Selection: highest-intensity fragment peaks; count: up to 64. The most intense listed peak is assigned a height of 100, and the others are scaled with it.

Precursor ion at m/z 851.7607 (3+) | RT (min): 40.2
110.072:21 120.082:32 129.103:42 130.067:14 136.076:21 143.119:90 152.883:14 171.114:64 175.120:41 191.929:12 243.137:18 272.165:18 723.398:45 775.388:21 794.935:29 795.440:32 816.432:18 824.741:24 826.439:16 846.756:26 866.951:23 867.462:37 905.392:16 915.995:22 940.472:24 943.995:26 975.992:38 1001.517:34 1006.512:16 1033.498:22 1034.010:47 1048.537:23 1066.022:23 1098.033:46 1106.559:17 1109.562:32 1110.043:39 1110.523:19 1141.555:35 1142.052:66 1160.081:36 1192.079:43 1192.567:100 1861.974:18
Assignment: AVTSEDAM(+15.99)TADWARLPYELLER
Confidence: strong, 90%
Also possible: none close
Mods: oxidation on M8; Precursor error: +15.1 ppm; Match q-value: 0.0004; From protein: GMP synthase [glutamine-hydrolyzing] (guaA, A0A8S0VWK5); Protein's organism: Acididesulfobacillus acetoxydans; Measured neutral mass: 2552.260 Da; Stretches of unproven order: A1-V2, A10-D11, W12-E21
Assigned peaks: immonium Y 136.076; a_2 143.119; b_2 171.114; y_1 175.120; b_3 272.165; y_11 2+ 723.398; y_13 2+ 816.432; y_14 2+ 866.951; y_15 2+ 940.472; y_16-CH4SO 2+ 943.995; y_16 2+ 975.992; y_17 2+ 1033.498; y_18 2+ 1098.033; y_19 2+ 1141.555; y_19 2+ isotope 1142.052; y_20 2+ 1192.079

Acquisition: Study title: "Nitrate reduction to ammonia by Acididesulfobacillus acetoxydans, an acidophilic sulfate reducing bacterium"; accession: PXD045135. The analysed material came from Acididesulfobacillus acetoxydans. Recorded for this sample: strain: DSM 29876; material: cells; medium: anoxic basal medium with glycerol and yeast extract; time: mid-exponential phase; treatment: nitrate as electron acceptor (20 mM nitrate). For digestion, trypsin was used. The spectra come from Orbitrap Exploris 480, and fragmentation was by HCD.